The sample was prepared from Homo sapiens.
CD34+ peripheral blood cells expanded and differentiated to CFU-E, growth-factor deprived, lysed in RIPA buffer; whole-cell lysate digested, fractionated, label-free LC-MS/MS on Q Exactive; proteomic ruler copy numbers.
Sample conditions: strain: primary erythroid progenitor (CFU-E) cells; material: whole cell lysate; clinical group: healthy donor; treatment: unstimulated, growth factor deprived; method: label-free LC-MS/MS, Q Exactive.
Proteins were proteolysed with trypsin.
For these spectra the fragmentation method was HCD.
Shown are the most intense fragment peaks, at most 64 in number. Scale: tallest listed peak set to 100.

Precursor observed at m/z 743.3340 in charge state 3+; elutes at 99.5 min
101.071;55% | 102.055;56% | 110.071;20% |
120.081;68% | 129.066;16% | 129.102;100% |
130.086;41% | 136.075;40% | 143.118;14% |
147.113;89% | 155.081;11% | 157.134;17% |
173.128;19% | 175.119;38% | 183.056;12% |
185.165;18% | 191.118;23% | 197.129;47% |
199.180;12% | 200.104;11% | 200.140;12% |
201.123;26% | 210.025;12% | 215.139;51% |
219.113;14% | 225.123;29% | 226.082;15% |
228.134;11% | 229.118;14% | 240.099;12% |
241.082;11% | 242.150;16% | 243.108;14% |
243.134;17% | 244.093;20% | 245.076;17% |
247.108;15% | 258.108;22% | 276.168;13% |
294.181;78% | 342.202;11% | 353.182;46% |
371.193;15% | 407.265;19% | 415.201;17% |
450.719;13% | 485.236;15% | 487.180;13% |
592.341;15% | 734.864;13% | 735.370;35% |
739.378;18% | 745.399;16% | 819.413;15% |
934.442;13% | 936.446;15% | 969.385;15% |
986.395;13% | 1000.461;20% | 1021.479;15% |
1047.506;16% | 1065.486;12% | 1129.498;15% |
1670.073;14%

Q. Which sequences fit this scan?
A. ELQENQDEIENM(ox)MNSIFK
Match probability: 0.95
Runners-up: -

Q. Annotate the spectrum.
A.
101.071  immonium Q
102.055  a1
120.081  immonium F
129.102  y1-H2O
130.086  y1-NH3
147.113  y1
215.139  a2
225.123  b2-H2O
243.134  b2
276.168  y2-H2O
294.181  y2
353.182  b3-H2O
371.193  b3
407.265  y3
485.236  internal-LQEN
487.180  internal-ENQD
739.378  y6
969.385  b8-NH3
986.395  b8
1000.461  y8
1129.498  y9

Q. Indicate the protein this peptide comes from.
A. Cohesin subunit SA-1 (STAG1, Q8WVM7), residues 276 to 293.

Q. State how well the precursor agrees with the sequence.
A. The theoretical m/z is 743.3330, which gives an error of +1.3 ppm.

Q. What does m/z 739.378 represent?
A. At m/z 739.378: y6, corresponding to the last 6 residues (MNSIFK), charge 1+.

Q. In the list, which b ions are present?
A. b2, b3 and b8.